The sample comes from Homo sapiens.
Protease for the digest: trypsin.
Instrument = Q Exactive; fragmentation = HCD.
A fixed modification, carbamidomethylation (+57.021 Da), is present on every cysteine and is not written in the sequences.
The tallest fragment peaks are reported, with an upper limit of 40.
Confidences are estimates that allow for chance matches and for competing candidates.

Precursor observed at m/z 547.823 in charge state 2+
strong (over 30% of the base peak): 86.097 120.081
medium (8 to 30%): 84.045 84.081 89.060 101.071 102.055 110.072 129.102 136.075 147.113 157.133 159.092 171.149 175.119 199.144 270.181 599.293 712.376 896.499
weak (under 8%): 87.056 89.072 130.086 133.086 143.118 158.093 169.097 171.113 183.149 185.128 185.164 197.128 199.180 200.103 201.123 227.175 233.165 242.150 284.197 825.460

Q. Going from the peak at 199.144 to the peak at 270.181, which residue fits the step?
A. Here the gap is 71.037, a match for alanine (A) with its residue mass of 71.037.

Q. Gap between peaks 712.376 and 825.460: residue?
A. Gap 113.084: leucine or isoleucine (L/I), residue mass 113.084.

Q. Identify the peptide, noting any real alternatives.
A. VVALLGFGYR
Confidence: almost certain

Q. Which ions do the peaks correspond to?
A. immonium L/I (86.10), immonium F (120.08), immonium Y (136.08), internal VA-CO (143.12), internal AL-CO (157.13), y1-NH3 (158.09), internal VA (171.11), a2 (171.15), y1 (175.12), internal AL (185.13), b2 (199.14), internal LL-CO (199.18), internal LL (227.18), b3 (270.18), internal VAL (284.20), y5 (599.29), y6 (712.38), y7 (825.46), y8 (896.50)